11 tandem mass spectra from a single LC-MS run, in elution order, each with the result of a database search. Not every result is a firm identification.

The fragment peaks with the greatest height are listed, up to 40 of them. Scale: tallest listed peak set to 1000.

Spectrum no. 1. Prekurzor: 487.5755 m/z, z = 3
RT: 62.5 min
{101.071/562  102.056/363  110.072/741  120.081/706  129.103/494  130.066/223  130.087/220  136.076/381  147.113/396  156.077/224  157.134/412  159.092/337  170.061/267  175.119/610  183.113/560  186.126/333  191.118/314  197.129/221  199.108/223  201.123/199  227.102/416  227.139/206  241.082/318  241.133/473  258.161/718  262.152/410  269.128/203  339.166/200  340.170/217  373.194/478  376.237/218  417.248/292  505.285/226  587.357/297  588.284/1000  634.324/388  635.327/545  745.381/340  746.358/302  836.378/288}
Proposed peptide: WVPEITH[+57.0215]HC[+57.0215]PK, probability 20% / WVPEITHH[+57.0215]C[+57.0215]PK, probability 20%
Identified fragments (top candidate): 147.113 = y1; 836.378 = y6; 588.284 = y9^2; 129.103 = y1-H2O; 130.087 = y1-NH3; 227.139 = y2-NH3; 258.161 = a2; 102.056 = imm. E; 110.072 = imm. H; 159.092 = imm. W

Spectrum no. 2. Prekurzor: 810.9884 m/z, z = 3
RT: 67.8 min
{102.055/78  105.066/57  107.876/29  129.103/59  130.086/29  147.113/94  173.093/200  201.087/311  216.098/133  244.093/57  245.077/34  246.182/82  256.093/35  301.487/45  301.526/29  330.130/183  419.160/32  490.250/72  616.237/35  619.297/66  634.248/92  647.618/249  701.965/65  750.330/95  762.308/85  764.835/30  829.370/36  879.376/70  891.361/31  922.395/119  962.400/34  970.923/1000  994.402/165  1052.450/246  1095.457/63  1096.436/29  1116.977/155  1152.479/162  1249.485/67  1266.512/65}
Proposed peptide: SQGM[+15.9949]DVQEDSANGTDEMEEDVK at M+1, probability 95%
Identified fragments: 147.113 = y1; 246.182 = y2; 490.250 = y4; 619.297 = y5; 750.330 = y6; 879.376 = y7; 994.402 = y8; 1095.457 = y9; 1152.479 = y10; 1266.512 = y11; 216.098 = b2; 634.248 = b6; 762.308 = b7; 891.361 = b8; 129.103 = y1-H2O; 130.086 = y1-NH3; 1249.485 = y11-NH3; 256.093 = b3-NH3; 616.237 = b6-H2O; 419.160 = int. GM[+15.9949]DV; 102.055 = imm. E

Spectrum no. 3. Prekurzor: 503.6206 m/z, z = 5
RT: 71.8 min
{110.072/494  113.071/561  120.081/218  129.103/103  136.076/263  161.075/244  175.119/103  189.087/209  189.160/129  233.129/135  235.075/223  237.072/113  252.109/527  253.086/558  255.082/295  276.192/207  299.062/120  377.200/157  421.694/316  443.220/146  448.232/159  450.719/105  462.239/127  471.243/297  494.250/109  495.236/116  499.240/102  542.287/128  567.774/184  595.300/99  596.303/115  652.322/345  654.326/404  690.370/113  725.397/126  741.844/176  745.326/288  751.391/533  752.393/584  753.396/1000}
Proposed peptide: GMGGHGYGAGDAGSGFHGGGHFVHMR at M+1, probability 60%
Identified fragments: 175.119 = y1; 443.220 = y3; 542.287 = y4; 499.240 = y9^2; 567.774 = y10^2; 741.844 = y14^2; 161.075 = a2; 252.109 = int. GGH; 110.072 = imm. H; 120.081 = imm. F; 136.076 = imm. Y

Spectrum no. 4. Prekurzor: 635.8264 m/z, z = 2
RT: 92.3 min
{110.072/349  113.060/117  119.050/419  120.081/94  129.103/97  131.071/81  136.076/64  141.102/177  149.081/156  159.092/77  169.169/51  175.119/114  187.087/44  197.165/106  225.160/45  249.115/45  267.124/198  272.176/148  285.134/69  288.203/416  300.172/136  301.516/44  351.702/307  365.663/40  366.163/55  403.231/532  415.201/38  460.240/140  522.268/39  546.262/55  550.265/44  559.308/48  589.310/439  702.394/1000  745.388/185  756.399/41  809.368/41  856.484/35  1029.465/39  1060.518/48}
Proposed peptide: KLDDLYGTW[+3.9949]R, probability 35%
Identified fragments: 175.119 = y1; 1029.465 = y8; 225.160 = b2-NH3; 136.076 = imm. Y; 159.092 = imm. W

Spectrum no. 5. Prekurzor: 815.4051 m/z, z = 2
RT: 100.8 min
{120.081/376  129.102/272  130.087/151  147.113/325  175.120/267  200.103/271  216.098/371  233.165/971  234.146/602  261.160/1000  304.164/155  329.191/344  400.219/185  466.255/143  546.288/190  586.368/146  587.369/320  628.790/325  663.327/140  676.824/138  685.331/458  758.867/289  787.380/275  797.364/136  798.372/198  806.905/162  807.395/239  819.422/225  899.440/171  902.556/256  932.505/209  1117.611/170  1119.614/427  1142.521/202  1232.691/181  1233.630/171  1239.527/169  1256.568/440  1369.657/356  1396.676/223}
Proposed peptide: IFINNEWH[+57.0215]DAVSK, probability 50% / LFINNEWH[+57.0215]DAVSK, probability 20%
Identified fragments (top candidate): 147.113 = y1; 234.146 = y2; 899.440 = y7; 1142.521 = y9; 1256.568 = y10; 628.790 = y10^2; 1369.657 = y11; 685.331 = y11^2; 758.867 = y12^2; 261.160 = b2; 1396.676 = b11; 129.102 = y1-H2O; 130.087 = y1-NH3; 1239.527 = y10-NH3; 676.824 = y11-NH3^2; 233.165 = a2; 120.081 = imm. F

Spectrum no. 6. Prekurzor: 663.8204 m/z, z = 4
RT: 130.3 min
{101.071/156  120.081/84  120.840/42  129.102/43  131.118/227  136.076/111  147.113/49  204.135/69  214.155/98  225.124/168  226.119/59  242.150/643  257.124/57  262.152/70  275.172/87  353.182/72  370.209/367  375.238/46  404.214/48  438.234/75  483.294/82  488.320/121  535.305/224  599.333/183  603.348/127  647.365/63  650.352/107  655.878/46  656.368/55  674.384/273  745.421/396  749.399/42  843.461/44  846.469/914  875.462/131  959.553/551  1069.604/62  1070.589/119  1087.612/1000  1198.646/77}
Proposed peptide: SNQLFN[+0.9840]GHGGHLMPSAQPQFGELGK, probability 30% / SN[+0.9840]QLFNGHGGHLMPSAQPQFGELGK, probability 15%
Identified fragments (top candidate): 147.113 = y1; 204.135 = y2; 650.352 = y6; 875.462 = y8; 438.234 = y8^2; 129.102 = y1-H2O; 101.071 = imm. Q; 120.081 = imm. F

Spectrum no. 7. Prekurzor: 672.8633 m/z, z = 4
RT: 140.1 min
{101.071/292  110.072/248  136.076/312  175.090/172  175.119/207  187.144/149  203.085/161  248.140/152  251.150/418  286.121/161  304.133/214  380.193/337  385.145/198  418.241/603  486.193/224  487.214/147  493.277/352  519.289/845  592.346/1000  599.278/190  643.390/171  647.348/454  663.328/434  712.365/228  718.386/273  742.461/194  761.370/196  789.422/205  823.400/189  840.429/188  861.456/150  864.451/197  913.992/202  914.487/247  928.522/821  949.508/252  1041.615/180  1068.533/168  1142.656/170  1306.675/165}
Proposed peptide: LHELVPSTAEVSVHIDVAAAQTGVSR at M+2, probability 90%
Identified fragments: 175.119 = y1; 418.241 = y4; 519.289 = y5; 647.348 = y6; 718.386 = y7; 789.422 = y8; 251.150 = b2; 380.193 = b3; 493.277 = b4; 592.346 = b5; 864.451 = b16^2; 913.992 = b17^2; 949.508 = b18^2; 101.071 = imm. Q; 110.072 = imm. H; 914.487 = b17^2 iso1

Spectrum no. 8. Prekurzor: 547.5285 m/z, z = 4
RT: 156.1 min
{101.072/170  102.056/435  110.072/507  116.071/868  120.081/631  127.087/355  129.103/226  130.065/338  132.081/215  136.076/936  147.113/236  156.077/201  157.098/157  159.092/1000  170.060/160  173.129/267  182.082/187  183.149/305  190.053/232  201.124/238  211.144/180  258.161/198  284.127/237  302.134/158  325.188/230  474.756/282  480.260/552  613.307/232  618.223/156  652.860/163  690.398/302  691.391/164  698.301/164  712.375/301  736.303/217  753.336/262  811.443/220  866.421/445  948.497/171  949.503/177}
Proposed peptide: PSPSAEEWELIHVVTEAHR, probability 85%
Identified fragments: 613.307 = y5; 712.375 = y6; 811.443 = y7; 948.497 = y8; 474.756 = y8^2; 698.301 = b7; 157.098 = a2; 284.127 = int. TEA-H2O; 302.134 = int. TEA; 102.056 = imm. E; 110.072 = imm. H; 159.092 = imm. W; 949.503 = y8 iso1

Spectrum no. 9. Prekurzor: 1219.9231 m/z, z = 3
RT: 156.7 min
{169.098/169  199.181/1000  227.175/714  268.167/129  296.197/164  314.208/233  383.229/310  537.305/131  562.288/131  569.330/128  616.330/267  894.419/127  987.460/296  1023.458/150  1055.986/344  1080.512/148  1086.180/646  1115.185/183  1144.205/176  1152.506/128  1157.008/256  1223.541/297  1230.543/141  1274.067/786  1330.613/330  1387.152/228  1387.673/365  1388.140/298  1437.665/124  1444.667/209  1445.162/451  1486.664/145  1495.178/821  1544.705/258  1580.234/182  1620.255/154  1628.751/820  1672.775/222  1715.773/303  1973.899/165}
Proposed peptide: LLSSPAVTDLISFSDHPQSSHTIAEESSSAAEQSK at M+1, probability 99%
Identified fragments: 562.288 = y5; 894.419 = y9; 1023.458 = y10; 1152.506 = y11; 1223.541 = y12; 1437.665 = y14; 1973.899 = y19; 987.460 = y19^2; 1055.986 = y20^2; 1157.008 = y22^2; 1230.543 = y23^2; 1274.067 = y24^2; 1330.613 = y25^2; 1387.152 = y26^2; 1444.667 = y27^2; 1495.178 = y28^2; 1544.705 = y29^2; 1580.234 = y30^2; 1628.751 = y31^2; 1115.185 = y32^3; 1715.773 = y33^2; 1144.205 = y33^3; 227.175 = b2; 314.208 = b3; 569.330 = b6; 1486.664 = y28-NH3^2; 1620.255 = y31-NH3^2; 296.197 = b3-H2O; 383.229 = b4-H2O; 199.181 = a2; 169.098 = int. PA; 268.167 = int. PAV; 1445.162 = y27^2 iso1

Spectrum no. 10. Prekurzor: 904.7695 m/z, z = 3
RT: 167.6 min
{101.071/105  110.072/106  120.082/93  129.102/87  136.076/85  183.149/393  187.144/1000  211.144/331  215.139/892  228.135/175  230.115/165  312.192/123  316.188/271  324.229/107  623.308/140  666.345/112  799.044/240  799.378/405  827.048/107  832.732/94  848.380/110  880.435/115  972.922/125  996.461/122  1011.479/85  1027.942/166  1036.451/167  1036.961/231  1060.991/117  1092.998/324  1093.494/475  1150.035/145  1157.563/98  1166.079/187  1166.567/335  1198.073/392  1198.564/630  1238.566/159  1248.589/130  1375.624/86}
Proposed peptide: TLTPIIQEYFEHGDTNEVSEM[+15.9949]LK at M+2, probability 90%
Identified fragments: 623.308 = y5; 1238.566 = y11; 1375.624 = y12; 1036.451 = y17^2; 1092.998 = y18^2; 1198.073 = y20^2; 799.044 = y20^3; 1248.589 = y21^2; 832.732 = y21^3; 215.139 = b2; 316.188 = b3; 129.102 = y1-H2O; 1027.942 = y17-NH3^2; 1060.991 = y18-CH4SO^2; 187.144 = a2; 183.149 = int. PI-CO; 211.144 = int. PI; 312.192 = int. LTP; 324.229 = int. PII; 101.071 = imm. Q; 110.072 = imm. H; 120.082 = imm. F; 136.076 = imm. Y; 799.378 = y20^3 iso1; 1036.961 = y17^2 iso1; 1093.494 = y18^2 iso1

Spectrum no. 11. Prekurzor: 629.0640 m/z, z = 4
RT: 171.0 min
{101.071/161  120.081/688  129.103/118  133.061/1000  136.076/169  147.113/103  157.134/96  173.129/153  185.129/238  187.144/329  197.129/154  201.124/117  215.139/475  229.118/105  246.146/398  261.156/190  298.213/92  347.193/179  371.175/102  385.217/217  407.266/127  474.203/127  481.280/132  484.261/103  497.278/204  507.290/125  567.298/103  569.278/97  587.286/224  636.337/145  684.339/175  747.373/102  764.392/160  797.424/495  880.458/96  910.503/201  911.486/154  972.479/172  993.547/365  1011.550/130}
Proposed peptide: unidentified

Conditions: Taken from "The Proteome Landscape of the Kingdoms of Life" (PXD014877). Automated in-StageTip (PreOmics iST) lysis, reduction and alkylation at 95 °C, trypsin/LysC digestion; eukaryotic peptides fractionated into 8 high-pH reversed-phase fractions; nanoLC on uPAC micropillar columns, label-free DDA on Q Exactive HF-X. The sample: organism: Gallus gallus; fraction: high-pH fraction 7. For digestion, trypsin was used. Fragmentation method: HCD.